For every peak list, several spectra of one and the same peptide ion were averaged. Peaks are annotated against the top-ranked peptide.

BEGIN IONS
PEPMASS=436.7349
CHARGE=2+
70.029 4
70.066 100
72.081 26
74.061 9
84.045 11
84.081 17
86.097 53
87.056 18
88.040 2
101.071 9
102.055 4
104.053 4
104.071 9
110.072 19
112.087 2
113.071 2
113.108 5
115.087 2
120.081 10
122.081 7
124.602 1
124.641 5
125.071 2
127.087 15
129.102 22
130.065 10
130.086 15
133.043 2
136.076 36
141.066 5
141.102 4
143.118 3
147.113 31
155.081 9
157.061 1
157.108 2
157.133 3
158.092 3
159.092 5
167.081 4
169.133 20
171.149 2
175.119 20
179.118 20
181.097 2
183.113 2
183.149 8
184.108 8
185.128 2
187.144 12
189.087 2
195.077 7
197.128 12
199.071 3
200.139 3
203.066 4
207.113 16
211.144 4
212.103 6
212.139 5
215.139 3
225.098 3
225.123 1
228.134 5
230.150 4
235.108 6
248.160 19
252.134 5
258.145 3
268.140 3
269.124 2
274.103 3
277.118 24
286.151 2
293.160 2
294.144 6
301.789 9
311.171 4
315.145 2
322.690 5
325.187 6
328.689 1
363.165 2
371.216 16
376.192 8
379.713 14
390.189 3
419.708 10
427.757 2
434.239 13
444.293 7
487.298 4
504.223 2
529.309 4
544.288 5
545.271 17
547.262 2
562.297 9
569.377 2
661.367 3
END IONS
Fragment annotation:
147.113  y1
248.160  y2
434.239  y3
562.297  y4
661.367  y5
379.713  y6++
212.103  b2
311.171  b3
129.102  y1-H2O
130.086  y1-NH3
230.150  y2-H2O
544.288  y4-H2O
545.271  y4-NH3
195.077  b2-NH3
293.160  b3-H2O
294.144  b3-NH3
87.056  a1
184.108  a2
325.187  int PVQ
70.066  immonium P
72.081  immonium V
74.061  immonium T
84.045  immonium Q-NH3
84.081  immonium K-NH3
101.071  immonium Q
159.092  immonium W
Peptide: NPVQWTK (99%)
Matched intensity: 43%
Order taken from the database: none

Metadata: The analysed material came from Escherichia coli. These are HCD spectra.